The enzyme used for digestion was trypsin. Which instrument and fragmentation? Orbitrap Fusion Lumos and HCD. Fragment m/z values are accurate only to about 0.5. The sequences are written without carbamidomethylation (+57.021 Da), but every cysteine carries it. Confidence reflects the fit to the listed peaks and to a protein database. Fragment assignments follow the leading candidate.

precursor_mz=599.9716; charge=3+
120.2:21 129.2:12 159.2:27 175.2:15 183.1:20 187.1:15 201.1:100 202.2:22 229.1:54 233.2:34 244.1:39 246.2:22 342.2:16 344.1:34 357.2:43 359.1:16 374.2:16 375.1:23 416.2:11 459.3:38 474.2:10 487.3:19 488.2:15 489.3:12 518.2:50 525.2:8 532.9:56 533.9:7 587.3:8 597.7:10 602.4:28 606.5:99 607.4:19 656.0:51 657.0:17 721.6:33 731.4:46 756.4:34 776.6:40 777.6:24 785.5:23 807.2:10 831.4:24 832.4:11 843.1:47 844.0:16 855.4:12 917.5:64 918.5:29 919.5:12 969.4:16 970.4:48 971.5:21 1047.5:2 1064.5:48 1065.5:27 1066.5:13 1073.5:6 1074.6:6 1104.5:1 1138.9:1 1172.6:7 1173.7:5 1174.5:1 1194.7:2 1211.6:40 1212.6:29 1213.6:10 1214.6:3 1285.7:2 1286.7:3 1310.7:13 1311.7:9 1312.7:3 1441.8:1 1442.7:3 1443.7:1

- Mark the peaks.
  175.2 [y1 +R] | 246.2 [y2 +A] | 374.2 [y3 +K] | 487.3 [y4 +I] | 244.1 [y4++] | 602.4 [y5 +D] | 731.4 [y6 +E] | 917.5 [y7 +W] | 459.3 [y7++] | 1064.5 [y8 +F] | 532.9 [y8++] | 1211.6 [y9 +F] | 606.5 [y9++] | 1310.7 [y10 +V] | 656.0 [y10++] | 1441.8 [y11 +M] | 721.6 [y11++] | 785.5 [y12++ +Q] | 843.1 [y13++ +D] | 229.1 [b2 +LD] | 357.2 [b3 +Q] | 587.3 [b5 +MV] | 1047.5 [y8-NH3] | 525.2 [b8-H2O++] | 201.1 [a2] | 776.6 [b12++ or y12-H2O++] | 120.2 [imm F] | 159.2 [imm W] | 918.5 [y7 isotope] | 1065.5 [y8 isotope] | 1212.6 [y9 isotope] | 1311.7 [y10 isotope]

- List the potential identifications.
  LDQMVFFWEDIKAR
Reliability: near certain, 99%
Alternatives: nothing close